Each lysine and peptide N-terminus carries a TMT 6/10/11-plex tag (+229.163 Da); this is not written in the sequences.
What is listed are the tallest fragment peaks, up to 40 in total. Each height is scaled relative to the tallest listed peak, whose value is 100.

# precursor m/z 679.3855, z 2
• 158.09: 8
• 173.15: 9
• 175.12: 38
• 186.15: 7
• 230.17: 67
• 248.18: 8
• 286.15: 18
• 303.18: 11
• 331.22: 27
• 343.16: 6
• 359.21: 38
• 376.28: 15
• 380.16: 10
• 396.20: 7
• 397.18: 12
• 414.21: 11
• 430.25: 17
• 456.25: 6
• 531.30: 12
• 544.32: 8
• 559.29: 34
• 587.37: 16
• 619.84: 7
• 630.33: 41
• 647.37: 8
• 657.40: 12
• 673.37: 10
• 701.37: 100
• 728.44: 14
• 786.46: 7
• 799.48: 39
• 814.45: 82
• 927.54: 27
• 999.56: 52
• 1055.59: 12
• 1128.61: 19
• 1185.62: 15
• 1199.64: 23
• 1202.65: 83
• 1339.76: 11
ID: EAEAALLQQR (prob. 0.99)
PTMs: only the fixed ones
Mass error: +0.0 ppm
Bonds covered: 9 of 9
Observed mass: 1356.756 Da
Peak identities: {"b5+": 701.37, "b6+": 814.45, "intact tag": 230.17, "y9+": 999.56, "b4+": 630.33, "y7+": 799.48, "b1+": 359.21, "y1+": 175.12, "b3+": 559.29, "a1+": 331.22, "b7+": 927.54, "y2-NH3+": 286.15, "b2+": 430.25, "y6+": 728.44, "y5+": 657.40, "a3+": 531.30, "b8+": 1055.59, "y3-NH3+": 414.21, "y2+": 303.18, "a5+": 673.37, "y4+": 544.32, "y1-NH3+": 158.09, "a6+": 786.46, "internal AEAA": 343.16}

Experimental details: Species sampled: Canis lupus familiaris. The sample: strain: MDCK-II. Digestion was done with trypsin. Instrument = Orbitrap Fusion Lumos.